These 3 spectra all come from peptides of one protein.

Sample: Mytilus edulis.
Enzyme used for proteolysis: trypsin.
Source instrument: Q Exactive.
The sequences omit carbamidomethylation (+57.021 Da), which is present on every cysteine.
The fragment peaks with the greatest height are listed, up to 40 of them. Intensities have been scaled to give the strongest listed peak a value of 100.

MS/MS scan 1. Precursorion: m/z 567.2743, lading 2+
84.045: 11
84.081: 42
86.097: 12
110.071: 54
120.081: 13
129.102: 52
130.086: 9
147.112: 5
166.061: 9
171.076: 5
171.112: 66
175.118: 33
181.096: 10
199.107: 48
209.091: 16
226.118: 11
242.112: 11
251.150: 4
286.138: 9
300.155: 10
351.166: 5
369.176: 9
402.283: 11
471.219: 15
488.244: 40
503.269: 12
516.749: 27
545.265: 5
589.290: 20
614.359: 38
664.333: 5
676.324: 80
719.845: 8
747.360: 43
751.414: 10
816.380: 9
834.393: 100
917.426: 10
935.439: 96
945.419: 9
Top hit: TPTSASTPSER [very high]
Peaks accounted for:
m/z 175.118: y(1)
m/z 488.244: y(4)
m/z 589.290: y(5)
m/z 676.324: y(6)
m/z 747.360: y(7)
m/z 834.393: y(8)
m/z 935.439: y(9)
m/z 516.749: y(10)(2+)
m/z 199.107: b(2)
m/z 300.155: b(3)
m/z 471.219: y(4)-NH3
m/z 816.380: y(8)-H2O
m/z 917.426: y(9)-H2O
m/z 181.096: b(2)-H2O
m/z 369.176: b(4)-H2O
m/z 171.112: a(2)
m/z 286.138: internal PTS
m/z 84.045: imm(E-H2O)

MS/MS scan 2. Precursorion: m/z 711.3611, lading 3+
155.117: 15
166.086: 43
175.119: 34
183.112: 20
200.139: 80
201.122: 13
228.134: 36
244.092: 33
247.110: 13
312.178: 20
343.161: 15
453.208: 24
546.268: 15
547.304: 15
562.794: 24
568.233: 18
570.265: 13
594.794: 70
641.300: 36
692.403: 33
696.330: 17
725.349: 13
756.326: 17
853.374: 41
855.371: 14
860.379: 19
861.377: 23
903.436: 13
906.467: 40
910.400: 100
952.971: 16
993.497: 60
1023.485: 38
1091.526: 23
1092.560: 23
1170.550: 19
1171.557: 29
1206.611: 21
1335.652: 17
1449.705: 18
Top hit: NIVENLNENVSPIKDYDR [very high]
Peaks accounted for:
m/z 175.119: y(1)
m/z 453.208: y(3)
m/z 568.233: y(4)
m/z 696.330: y(5)
m/z 906.467: y(7)
m/z 993.497: y(8)
m/z 1092.560: y(9)
m/z 1206.611: y(10)
m/z 1335.652: y(11)
m/z 1449.705: y(12)
m/z 725.349: y(12)(2+)
m/z 903.436: y(15)(2+)
m/z 952.971: y(16)(2+)
m/z 228.134: b(2)
m/z 200.139: a(2)
m/z 244.092: internal EN
m/z 343.161: internal VEN
Likely interfering peptide: VM[Oxidation]AGALEGDVFLGPDAEEHR (3+), giving b(2) 247.110, y(2) 312.178, y(4) 570.265, y(5) 641.300, y(6) 756.326, y(7) 853.374, b(9) 860.379, y(8) 910.400, y(9) 1023.485, y(10) 1170.550

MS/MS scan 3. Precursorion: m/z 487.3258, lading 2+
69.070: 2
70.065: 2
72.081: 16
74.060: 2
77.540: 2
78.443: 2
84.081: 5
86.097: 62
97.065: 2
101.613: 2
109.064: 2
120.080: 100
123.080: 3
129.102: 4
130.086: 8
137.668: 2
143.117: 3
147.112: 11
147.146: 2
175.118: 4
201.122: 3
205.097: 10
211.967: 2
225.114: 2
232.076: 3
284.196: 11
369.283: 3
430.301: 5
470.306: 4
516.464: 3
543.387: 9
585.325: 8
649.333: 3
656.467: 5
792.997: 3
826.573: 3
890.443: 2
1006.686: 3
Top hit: FGLLIGLIK [very high]
Peaks accounted for:
m/z 147.112: y(1)
m/z 430.301: y(4)
m/z 543.387: y(5)
m/z 656.467: y(6)
m/z 826.573: y(8)
m/z 205.097: b(2)
m/z 129.102: y(1)-H2O
m/z 130.086: y(1)-NH3
m/z 284.196: internal GLL
m/z 84.081: imm(K-NH3)
m/z 86.097: imm(L/I)
m/z 120.080: imm(F)

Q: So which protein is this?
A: NBEA (MEDL_22140, A0A8S3RH47).